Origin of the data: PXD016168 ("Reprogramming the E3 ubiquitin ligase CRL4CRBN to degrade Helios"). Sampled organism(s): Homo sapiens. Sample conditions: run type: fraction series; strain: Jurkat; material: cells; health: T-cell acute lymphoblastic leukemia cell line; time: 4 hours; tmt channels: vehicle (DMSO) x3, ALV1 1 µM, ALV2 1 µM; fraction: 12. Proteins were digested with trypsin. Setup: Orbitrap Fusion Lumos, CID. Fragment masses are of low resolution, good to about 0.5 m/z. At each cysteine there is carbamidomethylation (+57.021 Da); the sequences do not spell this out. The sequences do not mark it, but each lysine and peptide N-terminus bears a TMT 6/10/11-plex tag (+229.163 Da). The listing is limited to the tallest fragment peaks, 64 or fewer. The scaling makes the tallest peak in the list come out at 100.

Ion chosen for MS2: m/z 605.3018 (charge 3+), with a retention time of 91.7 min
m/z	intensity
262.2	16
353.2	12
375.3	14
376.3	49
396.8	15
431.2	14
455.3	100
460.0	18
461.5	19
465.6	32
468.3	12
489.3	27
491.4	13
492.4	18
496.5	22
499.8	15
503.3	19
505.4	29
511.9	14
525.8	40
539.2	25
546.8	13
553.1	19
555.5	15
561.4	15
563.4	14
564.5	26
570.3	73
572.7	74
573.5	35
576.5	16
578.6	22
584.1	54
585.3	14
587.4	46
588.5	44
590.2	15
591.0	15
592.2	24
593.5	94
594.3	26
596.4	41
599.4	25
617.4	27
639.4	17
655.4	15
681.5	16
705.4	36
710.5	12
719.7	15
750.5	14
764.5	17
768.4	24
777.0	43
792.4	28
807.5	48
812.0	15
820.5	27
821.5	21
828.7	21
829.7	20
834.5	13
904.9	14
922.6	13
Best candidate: ACMLSSNGFQNISR 99%
Formula: C72[13C]4H125N22[15N]O24S2 | Monoisotopic mass: 1812.8814 Da | Mass error: +1.2 ppm | Bond coverage: 10 of 13 | Protein's organism: Homo sapiens | Precursor neutral mass: 1812.884 Da
Fragment annotation: [(777.0, "b12^2+"), (525.8, "b8^2+"), (705.4, "b4"), (792.4, "b5"), (617.4, "y5"), (489.3, "y4"), (820.5, "b13^2+"), (592.2, "b3"), (764.5, "y6"), (262.2, "y2"), (555.5, "y10^2+"), (511.9, "y9^2+"), (375.3, "y3"), (468.3, "y8^2+")]